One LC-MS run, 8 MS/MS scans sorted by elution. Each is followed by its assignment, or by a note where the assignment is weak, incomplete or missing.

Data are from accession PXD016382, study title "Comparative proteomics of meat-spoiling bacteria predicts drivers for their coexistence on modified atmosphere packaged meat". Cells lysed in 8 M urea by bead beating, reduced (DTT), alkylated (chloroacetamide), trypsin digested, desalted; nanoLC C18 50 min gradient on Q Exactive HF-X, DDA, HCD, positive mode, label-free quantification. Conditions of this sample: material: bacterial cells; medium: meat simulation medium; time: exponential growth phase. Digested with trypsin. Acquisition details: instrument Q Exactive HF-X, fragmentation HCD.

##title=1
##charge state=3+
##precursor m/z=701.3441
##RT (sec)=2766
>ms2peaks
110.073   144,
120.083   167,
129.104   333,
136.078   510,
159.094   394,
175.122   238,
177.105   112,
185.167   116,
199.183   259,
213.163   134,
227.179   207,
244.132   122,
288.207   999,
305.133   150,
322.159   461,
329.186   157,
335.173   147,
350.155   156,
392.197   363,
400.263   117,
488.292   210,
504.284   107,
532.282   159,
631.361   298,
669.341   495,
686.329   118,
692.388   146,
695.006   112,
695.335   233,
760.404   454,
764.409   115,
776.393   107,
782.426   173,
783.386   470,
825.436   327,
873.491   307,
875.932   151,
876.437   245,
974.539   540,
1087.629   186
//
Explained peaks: 288.21 y2, 136.08 Y immonium, 669.34 y5, 322.16 a2, 159.09 W immonium, 876.44 y14 2+ isotope, 175.12 y1, 695.34 precursor-NH3 3+ isotope, 782.43 y6, 532.28 y4, 329.19 internal-AEK, 350.16 b2, 875.93 y14 2+, 335.17 y5 2+, 110.07 H immonium, 764.41 y6-H2O, 695.01 precursor-NH3 3+
Rank 1: WYAEKEYANYLHEDLR as its M+2 isotope 0.90

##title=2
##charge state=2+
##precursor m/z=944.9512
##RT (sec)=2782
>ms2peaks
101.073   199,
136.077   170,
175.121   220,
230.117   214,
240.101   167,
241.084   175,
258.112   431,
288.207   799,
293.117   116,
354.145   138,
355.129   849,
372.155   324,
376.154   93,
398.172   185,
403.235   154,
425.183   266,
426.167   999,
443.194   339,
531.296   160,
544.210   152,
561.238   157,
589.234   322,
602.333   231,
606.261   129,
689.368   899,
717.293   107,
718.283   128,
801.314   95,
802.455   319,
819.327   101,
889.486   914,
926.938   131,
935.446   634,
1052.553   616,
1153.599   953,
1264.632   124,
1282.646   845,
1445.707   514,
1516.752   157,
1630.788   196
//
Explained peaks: 426.17 b4-NH3, 1153.60 y10, 889.49 y8, 689.37 y6, 355.13 b3-NH3, 1282.65 y11, 288.21 y2, 935.45 precursor-H2O 2+, 1052.55 y9, 1445.71 y12, 258.11 b2, 443.19 b4, 372.16 b3, 589.23 b5-NH3, 802.46 y7, 425.18 b4-H2O, 602.33 y5, 175.12 y1, 230.12 a2, 101.07 a1, 1630.79 y14, 241.08 b2-NH3, 136.08 Y immonium, 240.10 b2-H2O, 531.30 y4, 1516.75 y13, 403.24 y3, 354.15 b3-H2O, 606.26 b5, 718.28 b6-NH3, 1264.63 y11-H2O, 293.12 internal-YE, 717.29 b6-H2O, 819.33 b7-NH3
Rank 1: QENAYETYSISAQDLR as its M+1 isotope 0.99

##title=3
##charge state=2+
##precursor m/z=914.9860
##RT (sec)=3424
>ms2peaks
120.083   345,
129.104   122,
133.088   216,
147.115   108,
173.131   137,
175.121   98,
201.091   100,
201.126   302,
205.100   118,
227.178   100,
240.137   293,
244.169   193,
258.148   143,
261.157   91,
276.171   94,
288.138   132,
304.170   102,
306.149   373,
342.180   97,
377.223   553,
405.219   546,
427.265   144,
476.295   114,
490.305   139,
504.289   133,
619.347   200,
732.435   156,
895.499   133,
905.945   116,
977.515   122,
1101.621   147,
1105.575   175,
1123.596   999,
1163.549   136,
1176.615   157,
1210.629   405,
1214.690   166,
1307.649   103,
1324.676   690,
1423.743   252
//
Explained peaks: 1123.60 y9, 1324.68 y11, 377.22 a4, 405.22 b4, 1210.63 y10, 306.15 internal-TGF, 120.08 F immonium, 201.13 b2, 240.14 b3-H2O, 1423.74 y12, 619.35 y5, 732.44 y6, 258.15 b3, 490.31 y4, 173.13 a2, 504.29 b5, 895.50 y7, 288.14 internal-TGF-H2O, 205.10 internal-GF, 476.30 a5, 1307.65 y11-NH3, 304.17 internal-GFV, 175.12 y1, 276.17 y2
Rank 1: VTGFVNSPMYIETLTR as its M+1 isotope 0.99

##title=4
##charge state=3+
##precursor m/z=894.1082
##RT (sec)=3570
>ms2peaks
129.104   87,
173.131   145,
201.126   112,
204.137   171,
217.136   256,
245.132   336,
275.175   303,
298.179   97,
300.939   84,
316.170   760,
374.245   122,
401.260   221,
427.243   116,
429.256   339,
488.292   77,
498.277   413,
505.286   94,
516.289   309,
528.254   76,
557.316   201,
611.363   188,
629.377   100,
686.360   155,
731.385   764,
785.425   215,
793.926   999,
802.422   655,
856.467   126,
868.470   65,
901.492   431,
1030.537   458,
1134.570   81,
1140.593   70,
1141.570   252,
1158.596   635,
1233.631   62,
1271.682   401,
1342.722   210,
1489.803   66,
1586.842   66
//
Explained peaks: 1134.57 y9, 1233.63 y10
Rank 1: KAEASNDQM[Oxidation]DVQIVNDLNQFLDR as its M+1 isotope 0.40 / DVMETM[Oxidation]IQDSGIPITEMRVDGGAAK 0.05
The fragments do not clearly separate these candidates.

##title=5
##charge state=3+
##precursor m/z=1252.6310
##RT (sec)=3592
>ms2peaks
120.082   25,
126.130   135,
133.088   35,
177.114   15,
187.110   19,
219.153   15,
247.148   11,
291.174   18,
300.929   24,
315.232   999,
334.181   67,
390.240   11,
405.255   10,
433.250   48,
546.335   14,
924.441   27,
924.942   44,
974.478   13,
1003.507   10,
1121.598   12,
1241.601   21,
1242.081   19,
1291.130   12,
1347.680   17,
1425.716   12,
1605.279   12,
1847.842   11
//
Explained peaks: 334.18 b3, 433.25 b4, 924.94 y17 2+ isotope, 924.44 y17 2+, 120.08 F immonium, 187.11 b2, 546.34 b5, 1121.60 y11, 390.24 y4, 405.26 a4
Rank 1: SVFVIDQDGVLVYEEIVPEM[Oxidation]SHEPDYTAALAATK as its M+3 isotope 0.55 / SVFVIDQ[Deamidated]DGVLVYEEIVPEM[Oxidation]SHEPDYTAALAATK as its M+2 isotope 0.05
The 1 Da shift has two readings: isotope or deamidation.

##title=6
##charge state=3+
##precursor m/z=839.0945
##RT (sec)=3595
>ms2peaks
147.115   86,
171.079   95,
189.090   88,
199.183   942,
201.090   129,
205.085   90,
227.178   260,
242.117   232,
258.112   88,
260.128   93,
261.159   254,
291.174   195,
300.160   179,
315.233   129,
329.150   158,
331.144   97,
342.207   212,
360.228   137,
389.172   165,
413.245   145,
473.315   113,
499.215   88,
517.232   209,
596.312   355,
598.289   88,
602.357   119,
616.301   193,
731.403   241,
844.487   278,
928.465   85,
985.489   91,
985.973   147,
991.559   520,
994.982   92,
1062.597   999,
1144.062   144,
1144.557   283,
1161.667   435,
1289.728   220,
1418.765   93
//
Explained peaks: 199.18 a2, 227.18 b2, 342.21 b3, 300.16 y3-H2O, 413.25 b4, 205.09 y2
Rank 1: LIDALEDLDDVQKVYHN[Deamidated]VDLGE as its M+1 isotope 0.40 / LIDALEDLDDVQ[Deamidated]KVYHNVDLGE as its M+1 isotope 0.10 / LIDALEDLDDVQKVYHNVDLGE as its M+2 isotope 0.05
The 1 Da shift has two readings: isotope or deamidation.

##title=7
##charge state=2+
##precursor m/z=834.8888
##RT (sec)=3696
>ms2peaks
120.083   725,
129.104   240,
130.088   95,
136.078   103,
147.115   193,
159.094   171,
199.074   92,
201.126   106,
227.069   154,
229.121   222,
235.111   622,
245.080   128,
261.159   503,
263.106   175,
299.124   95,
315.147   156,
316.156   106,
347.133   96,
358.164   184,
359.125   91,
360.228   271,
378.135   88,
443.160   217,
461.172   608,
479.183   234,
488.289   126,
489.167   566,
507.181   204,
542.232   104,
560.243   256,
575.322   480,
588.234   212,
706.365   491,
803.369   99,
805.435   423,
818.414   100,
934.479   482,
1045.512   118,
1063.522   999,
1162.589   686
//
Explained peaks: 1063.52 y9, 120.08 F immonium, 1162.59 y10, 235.11 internal-N[Deamidated]F-CO, 489.17 b4-H2O, 261.16 y2, 706.37 y6, 934.48 y8, 575.32 y5, 805.44 y7, 360.23 y3, 129.10 y1-H2O, 479.18 a4, 229.12 internal-VE, 588.23 b5-H2O, 507.18 b4, 147.12 y1, 358.16 internal-VEE, 263.11 internal-N[Deamidated]F, 227.07 b2-H2O, 245.08 b2, 488.29 y4, 1045.51 y9-H2O, 201.13 internal-VE-CO, 130.09 y1-NH3, 378.14 internal-DN[Deamidated]F
Rank 1: EDN[Deamidated]FVEEVMSQVNK 0.85

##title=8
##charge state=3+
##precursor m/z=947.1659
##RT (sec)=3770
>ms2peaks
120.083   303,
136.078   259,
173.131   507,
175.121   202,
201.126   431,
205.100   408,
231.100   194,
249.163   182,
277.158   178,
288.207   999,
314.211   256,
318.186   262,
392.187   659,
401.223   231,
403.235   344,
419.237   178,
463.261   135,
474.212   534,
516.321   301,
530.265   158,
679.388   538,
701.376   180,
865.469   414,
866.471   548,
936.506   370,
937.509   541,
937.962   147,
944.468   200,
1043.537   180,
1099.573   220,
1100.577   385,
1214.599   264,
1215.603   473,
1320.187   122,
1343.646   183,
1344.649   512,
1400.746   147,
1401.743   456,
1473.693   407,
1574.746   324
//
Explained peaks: 173.13 a2, 201.13 b2, 120.08 F immonium, 136.08 Y immonium, 314.21 b3, 944.47 y7, 1043.54 y8
Rank 1: TVLVTSFHPELTDNLQVMNYFIEK as its M+1 isotope 0.50